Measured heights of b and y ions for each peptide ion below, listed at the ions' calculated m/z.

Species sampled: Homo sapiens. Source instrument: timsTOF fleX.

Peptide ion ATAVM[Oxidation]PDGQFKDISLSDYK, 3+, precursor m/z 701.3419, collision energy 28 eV
343.198	52	b4
490.233	70	b5
587.286	97	b6
700.856	49	y12²⁺
712.351	27	y6
806.896	98	y14²⁺
825.435	44	y7
880.414	67	y15²⁺
929.948	72	y16²⁺
940.462	10	y8
965.467	100	y17²⁺
978.456	83	b18²⁺

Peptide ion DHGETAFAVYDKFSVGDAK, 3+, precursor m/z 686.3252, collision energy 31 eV
245.137	38	y5²⁺
390.198	48	y4
426.235	70	y8²⁺
489.267	32	y5
540.205	40	b5
565.280	75	y10²⁺
576.299	47	y6
611.242	56	b6
723.367	40	y7
723.867	66	y13²⁺
741.338	84	b13²⁺
758.310	42	b7
784.854	75	b14²⁺
809.909	42	y15²⁺
829.348	55	b8
851.462	51	y8
902.941	100	y17²⁺
920.413	9	b17²⁺
928.416	48	b9
955.931	55	b18²⁺
966.489	25	y9
1129.552	42	y10
1206.506	11	b11
1228.621	9	y11
1299.658	25	y12

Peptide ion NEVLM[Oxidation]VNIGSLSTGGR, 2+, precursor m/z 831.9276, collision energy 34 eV
244.093	34	b2
343.161	80	b3
456.245	44	b4
477.242	55	y5
590.326	61	y6
603.281	98	b5
677.358	52	y7
702.349	52	b6
734.379	76	y8
816.392	25	b7
847.463	11	y9
929.476	100	b8
961.506	61	y10
986.498	11	b9
1060.575	57	y11
1073.530	70	b10
1186.614	50	b11
1207.610	49	y12
1320.694	10	y13

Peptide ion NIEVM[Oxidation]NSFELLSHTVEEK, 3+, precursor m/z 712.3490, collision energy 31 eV
357.177	57	b3
405.198	44	y3
504.266	57	y4
592.812	93	y10²⁺
829.405	11	y7
840.401	80	y14²⁺
889.935	100	y15²⁺
954.456	56	y16²⁺

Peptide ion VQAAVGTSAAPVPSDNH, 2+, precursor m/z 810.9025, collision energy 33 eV
299.171	26	b3
370.208	26	b4
385.147	44	y3
469.277	34	b5
526.298	20	b6
569.231	50	y5
627.346	22	b7
668.300	17	y6
714.378	20	b8
765.353	100	y7
785.415	17	b9
836.390	23	y8
856.452	54	b10
907.427	42	y9
953.505	8	b11
994.459	13	y10
1052.573	18	b12
1095.506	11	y11
1152.528	28	y12
1236.658	8	b14
1251.596	18	y13
1322.634	26	y14
1393.671	16	y15
1465.728	8	b16

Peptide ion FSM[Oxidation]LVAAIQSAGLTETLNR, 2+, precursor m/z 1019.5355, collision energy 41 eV
382.143	74	b3
402.246	88	y3
495.227	45	b4
503.294	44	y4
594.296	44	b5
632.336	11	y5
665.333	100	b6
733.384	54	y6
736.370	52	b7
846.468	12	y7
849.454	58	b8
903.489	95	y8
974.527	67	y9
977.512	95	b9
1061.559	66	y10
1064.544	40	b10
1135.582	49	b11
1189.617	58	y11
1192.603	22	b12
1302.701	66	y12
1373.738	36	y13
1444.775	27	y14
1543.844	48	y15

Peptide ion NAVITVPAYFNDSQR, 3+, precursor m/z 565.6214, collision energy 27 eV
390.210	4	y3
398.240	22	b4
465.209	27	y7²⁺
499.287	28	b5
505.237	41	y4
549.254	30	y9²⁺
598.356	26	b6
598.788	3	y10²⁺
619.279	53	y5
649.312	19	y11²⁺
695.409	8	b7
705.854	24	y12²⁺
766.348	100	y6
766.446	15	b8
929.411	20	y7
929.509	7	b9
1000.448	23	y8
1097.501	4	y9
1297.617	7	y11

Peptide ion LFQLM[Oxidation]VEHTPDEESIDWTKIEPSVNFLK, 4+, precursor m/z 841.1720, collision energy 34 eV
407.265	100	y3
507.758	95	b8²⁺
521.308	51	y4
649.338	91	b5
804.461	75	y7
836.880	99	b14²⁺
888.980	39	y15²⁺
933.504	24	y8
1174.586	31	y20²⁺
1174.683	16	y10

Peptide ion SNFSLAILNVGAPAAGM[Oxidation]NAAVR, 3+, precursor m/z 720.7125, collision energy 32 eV
345.224	25	y3
349.151	46	b3
487.248	100	y10²⁺
522.766	62	y11²⁺
530.305	70	y5
620.304	77	b6
657.833	95	y14²⁺
733.388	61	b7
734.361	48	y7
805.398	30	y8
846.472	30	b8
960.515	55	b9
973.488	51	y10
980.028	64	y20²⁺
1059.583	55	b10
1101.547	24	y12
1116.605	10	b11
1187.642	27	b12